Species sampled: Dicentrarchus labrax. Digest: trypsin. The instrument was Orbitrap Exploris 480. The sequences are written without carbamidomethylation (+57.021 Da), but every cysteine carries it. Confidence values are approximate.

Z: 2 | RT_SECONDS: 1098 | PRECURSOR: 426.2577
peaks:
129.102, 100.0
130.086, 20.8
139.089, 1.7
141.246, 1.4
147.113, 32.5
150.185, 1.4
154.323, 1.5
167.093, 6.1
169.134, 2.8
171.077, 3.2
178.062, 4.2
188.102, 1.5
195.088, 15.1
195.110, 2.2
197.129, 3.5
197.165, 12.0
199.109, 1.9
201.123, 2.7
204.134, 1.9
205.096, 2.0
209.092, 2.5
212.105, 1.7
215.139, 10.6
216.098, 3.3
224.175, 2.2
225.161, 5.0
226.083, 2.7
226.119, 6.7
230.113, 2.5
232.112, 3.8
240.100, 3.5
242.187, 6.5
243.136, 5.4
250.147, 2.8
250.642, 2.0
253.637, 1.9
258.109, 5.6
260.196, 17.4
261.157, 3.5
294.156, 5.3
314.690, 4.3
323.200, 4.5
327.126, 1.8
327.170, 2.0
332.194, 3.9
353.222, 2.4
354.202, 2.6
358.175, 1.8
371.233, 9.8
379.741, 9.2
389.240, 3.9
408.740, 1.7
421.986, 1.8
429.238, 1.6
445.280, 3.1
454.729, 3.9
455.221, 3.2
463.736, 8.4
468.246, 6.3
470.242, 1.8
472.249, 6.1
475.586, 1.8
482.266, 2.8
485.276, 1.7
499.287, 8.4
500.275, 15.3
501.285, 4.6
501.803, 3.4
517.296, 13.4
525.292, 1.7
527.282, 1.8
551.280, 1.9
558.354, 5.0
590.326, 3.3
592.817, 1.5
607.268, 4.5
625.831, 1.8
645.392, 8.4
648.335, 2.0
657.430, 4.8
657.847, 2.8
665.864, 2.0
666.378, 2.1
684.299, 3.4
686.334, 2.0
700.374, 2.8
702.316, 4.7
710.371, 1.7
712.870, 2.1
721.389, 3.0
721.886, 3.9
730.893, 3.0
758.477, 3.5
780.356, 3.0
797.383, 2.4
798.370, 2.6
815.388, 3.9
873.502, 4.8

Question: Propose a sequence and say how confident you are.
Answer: GHVILAGGK (99%)

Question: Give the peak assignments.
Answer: 129.102 (y1-H2O), 130.086 (y1-NH3), 147.113 (y1), 167.093 (a2), 195.088 (b2), 204.134 (y2), 261.157 (y3), 294.156 (b3), 332.194 (y4), 389.240 (y8-NH3++), 445.280 (y5), 558.354 (y6), 657.430 (y7)

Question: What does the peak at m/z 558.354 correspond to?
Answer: At m/z 558.354: y6, corresponding to the last 6 residues (ILAGGK), charge 1+.

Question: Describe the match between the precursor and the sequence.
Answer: Referenced to the computed m/z of 426.2585, the error is -1.9 ppm.